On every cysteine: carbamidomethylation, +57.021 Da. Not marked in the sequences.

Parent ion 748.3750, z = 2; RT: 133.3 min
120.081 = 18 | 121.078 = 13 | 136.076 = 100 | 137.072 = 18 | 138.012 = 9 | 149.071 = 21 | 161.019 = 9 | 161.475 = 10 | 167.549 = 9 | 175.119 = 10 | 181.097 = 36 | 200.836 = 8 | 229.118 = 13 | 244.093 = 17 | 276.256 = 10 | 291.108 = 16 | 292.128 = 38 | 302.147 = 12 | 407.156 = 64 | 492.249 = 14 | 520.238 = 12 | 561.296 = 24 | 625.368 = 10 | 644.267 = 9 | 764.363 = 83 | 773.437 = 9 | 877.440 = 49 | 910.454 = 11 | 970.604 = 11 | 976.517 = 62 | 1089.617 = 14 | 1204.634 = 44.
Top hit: YQDIVIPEAYER
Chance of being right: 99%
Mods: none
Precursor error: -0.0 ppm
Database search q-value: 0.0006
Precursor neutral mass: 1494.735 Da
Residues the ladder does not order: Y1-Q2, P7-E11
Peaks accounted for: 175.119 y1 +R, 764.363 y6, 877.440 y7 +I, 976.517 y8 +V, 1204.634 y10 +DI, 292.128 b2 +YQ, 407.156 b3 +D, 520.238 b4 +I, 492.249 a4, 229.118 int(DI), 244.093 int(QD), 136.076 immonium Y

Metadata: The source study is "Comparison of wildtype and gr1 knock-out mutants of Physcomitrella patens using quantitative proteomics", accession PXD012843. organism=Physcomitrium patens. Recorded for this sample: material: protonema; treatment: low light; mixed genotypes: wild type background (plastid roGFP2 sensor line) and gr1 knockout. Proteins were digested with trypsin. The measurements used Q Exactive as the mass spectrometer and HCD for fragmentation.